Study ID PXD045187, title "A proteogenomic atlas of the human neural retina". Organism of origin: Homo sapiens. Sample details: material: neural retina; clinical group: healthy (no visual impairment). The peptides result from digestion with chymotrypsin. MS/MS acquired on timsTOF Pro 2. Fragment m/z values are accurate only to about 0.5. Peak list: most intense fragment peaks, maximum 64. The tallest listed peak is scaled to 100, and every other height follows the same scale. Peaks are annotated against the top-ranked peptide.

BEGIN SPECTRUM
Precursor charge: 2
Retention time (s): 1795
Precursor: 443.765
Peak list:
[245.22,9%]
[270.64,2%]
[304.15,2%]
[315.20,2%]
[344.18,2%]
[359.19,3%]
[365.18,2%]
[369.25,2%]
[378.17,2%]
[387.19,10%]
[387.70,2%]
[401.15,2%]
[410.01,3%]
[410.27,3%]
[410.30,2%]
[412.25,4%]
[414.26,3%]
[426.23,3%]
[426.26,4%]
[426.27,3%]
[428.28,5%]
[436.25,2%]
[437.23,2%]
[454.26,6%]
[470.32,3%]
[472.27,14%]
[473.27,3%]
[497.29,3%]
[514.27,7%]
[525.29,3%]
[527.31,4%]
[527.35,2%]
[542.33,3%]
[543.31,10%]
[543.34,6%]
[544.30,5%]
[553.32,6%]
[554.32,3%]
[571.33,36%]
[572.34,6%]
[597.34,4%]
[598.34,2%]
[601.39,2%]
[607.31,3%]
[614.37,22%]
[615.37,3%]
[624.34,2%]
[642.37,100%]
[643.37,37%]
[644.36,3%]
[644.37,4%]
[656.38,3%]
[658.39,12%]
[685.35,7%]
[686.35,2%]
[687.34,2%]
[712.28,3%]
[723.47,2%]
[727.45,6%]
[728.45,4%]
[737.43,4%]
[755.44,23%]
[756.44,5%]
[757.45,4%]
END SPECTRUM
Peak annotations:
245.22,y2
315.20,b3
428.28,b4
543.31,b5
642.37,b6
755.44,b7
410.27,b4-H2O
525.29,b5-H2O
624.34,b6-H2O
737.43,b7-H2O
614.37,a6
643.37,b6 isotope
756.44,b7 isotope
Sequence: AKDIDVLI, probability 75%; alternatively KDLDVAIL, probability 15%
The evidence is split between these peptides.
Measured neutral mass: 885.515 Da